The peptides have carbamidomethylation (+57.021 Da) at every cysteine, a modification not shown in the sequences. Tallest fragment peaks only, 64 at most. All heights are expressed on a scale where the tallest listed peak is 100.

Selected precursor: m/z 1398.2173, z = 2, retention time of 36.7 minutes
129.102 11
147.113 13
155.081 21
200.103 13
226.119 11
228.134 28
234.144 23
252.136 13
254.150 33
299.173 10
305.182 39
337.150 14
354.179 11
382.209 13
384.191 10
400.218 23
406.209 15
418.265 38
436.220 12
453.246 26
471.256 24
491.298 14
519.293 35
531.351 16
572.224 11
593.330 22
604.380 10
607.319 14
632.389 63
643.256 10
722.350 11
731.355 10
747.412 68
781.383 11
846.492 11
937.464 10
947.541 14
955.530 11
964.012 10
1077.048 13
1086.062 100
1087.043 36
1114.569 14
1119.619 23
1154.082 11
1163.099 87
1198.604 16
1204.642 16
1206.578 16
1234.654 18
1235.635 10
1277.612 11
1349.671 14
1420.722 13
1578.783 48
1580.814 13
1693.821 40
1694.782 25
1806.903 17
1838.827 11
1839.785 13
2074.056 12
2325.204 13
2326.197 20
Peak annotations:
- y1, 147.113
- y2, 234.144
- y3, 305.182
- y4, 418.265
- y5, 531.351
- y6, 632.389
- y7, 747.412
- y8, 846.492
- y9, 947.541
- y11, 1119.619
- y12, 1234.654
- y13, 1349.671
- y14, 1420.722
- y16, 1578.783
- y17, 1693.821
- y18, 1806.903
- y21, 2074.056
- y22^2, 1086.062
- y23^2, 1114.569
- y24, 2325.204
- y24^2, 1163.099
- y25^2, 1198.604
- b4, 400.218
- b5, 471.256
- y1-H2O, 129.102
- y16-NH3^2, 781.383
- y22-H2O^2, 1077.048
- y24-H2O^2, 1154.082
- b2-H2O, 155.081
- b3-H2O, 254.150
- b4-H2O, 382.209
- b5-H2O, 453.246
- b7-H2O, 607.319
- internal QA, 200.103
- internal APG, 226.119
- internal VQ, 228.134
- internal PGP, 252.136
- internal VQA, 299.173
- internal QAPG, 354.179
- internal PGPPG, 406.209
- internal PGPPGL, 519.293
- internal PPGLLD, 593.330
- y24 iso1, 2326.197
Match: ATVQAPGPPGLLDGTADDATTVDTLLASK (99%)
Precursor error: -1.3 ppm | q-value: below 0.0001 | Measured neutral mass: 2794.420 Da | Residues whose order the peaks leave open: A1-Q4, P9-L11, G14-T15, A19-T20

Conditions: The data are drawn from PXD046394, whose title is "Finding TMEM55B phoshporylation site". Sample origin: Homo sapiens. The sample: strain: U2OS; material: cells; genotype: TMEM55B wild type-GFP expression (adenovirus); treatment: sodium arsenite; dose: 300 µM; time: 2 h; extract: GFP pull-down, gel band, chymotrypsin digest. Spectra from Orbitrap Fusion Lumos, fragmentation method HCD.